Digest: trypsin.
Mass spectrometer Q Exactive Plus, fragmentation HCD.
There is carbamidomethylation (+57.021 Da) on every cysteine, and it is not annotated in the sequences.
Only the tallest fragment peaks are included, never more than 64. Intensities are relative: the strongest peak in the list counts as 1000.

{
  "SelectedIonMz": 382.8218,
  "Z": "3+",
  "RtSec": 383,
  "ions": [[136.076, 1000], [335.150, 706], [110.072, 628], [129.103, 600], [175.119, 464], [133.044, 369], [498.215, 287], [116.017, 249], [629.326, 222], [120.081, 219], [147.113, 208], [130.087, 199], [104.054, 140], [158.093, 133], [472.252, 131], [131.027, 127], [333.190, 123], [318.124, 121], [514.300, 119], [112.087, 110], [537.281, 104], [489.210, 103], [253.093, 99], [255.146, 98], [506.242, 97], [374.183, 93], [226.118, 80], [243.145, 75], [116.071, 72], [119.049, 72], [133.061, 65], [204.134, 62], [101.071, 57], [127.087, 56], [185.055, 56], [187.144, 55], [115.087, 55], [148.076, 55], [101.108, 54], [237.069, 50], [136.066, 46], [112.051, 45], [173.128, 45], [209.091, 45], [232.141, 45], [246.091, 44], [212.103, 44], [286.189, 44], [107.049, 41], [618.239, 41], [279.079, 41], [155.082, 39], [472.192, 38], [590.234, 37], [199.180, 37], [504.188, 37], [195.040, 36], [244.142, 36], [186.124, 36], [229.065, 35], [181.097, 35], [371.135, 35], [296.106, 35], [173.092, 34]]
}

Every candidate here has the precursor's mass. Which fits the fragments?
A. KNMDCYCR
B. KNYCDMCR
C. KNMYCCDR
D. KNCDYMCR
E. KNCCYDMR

A fits best.

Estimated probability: 99%
Interpreted peaks:
101.108: a1+
104.054: immonium M
112.087: immonium R-NH3
133.044: immonium C(cam)
136.076: immonium Y
158.093: y1-NH3+
175.119: y1+
226.118: b2-NH3+
243.145: b2+
318.124: y2-NH3+
335.150: y2+
374.183: b3+
472.192: b4-NH3+
489.210: b4+
498.215: y3+